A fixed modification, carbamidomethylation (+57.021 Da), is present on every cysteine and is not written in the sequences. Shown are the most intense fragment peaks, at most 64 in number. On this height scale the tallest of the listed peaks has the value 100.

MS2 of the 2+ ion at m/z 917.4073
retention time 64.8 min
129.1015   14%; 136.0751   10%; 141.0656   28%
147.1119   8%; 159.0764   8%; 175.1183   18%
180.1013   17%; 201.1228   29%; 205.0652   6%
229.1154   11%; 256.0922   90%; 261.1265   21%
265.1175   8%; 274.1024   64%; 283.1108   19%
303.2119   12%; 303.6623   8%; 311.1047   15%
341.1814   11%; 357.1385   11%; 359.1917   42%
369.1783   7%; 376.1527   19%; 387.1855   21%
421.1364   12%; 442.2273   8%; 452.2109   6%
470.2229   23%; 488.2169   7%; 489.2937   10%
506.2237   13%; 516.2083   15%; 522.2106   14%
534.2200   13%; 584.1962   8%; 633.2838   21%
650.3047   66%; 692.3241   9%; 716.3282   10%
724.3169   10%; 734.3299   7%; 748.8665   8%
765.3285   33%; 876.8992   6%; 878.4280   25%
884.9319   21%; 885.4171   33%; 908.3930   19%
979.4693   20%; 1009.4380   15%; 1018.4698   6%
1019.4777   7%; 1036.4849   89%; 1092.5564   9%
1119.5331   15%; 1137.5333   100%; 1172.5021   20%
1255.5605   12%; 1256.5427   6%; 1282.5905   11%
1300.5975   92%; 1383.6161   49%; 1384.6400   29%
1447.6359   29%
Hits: {"GTDIM(ox)YTGTLDCWR(cit)K": "65%"}
Observed mass: 1832.800 Da
Explained peaks: 129.1015 (y1-H2O), 136.0751 (Imm-Y), 141.0656 (b2-H2O), 147.1119 (y1), 159.0764 (b2), 201.1228 (DI-CO internal), 229.1154 (DI internal), 256.0922 (b3-H2O), 261.1265 (IM(ox) internal), 265.1175 (YT internal), 274.1024 (b3), 283.1108 (M(ox)Y-CO internal), 311.1047 (M(ox)Y internal), 359.1917 (a4), 369.1783 (b4-H2O), 376.1527 (DIM(ox) internal), 387.1855 (b4), 470.2229 (b5-CH4SO), 506.2237 (a5), 516.2083 (b5-H2O), 534.2200 (b5), 633.2838 (y4-NH3), 650.3047 (y4), 692.3241 (y11-CH4SO²⁺), 724.3169 (y11²⁺), 734.3299 (b7-CH4SO), 765.3285 (y5), 878.4280 (y6), 908.3930 (prec-H2O²⁺), 979.4693 (y7), 1018.4698 (y8-H2O), 1019.4777 (y8-H2O+i), 1036.4849 (y8), 1119.5331 (y9-H2O), 1137.5333 (y9), 1282.5905 (y10-H2O), 1300.5975 (y10), 1447.6359 (y11)

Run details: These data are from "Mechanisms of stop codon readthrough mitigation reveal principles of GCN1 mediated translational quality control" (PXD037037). The study covers Caenorhabditis elegans and Homo sapiens. Proteins were subjected to digestion with trypsin. Spectra were acquired by HCD fragmentation; the instrument was Q Exactive HF.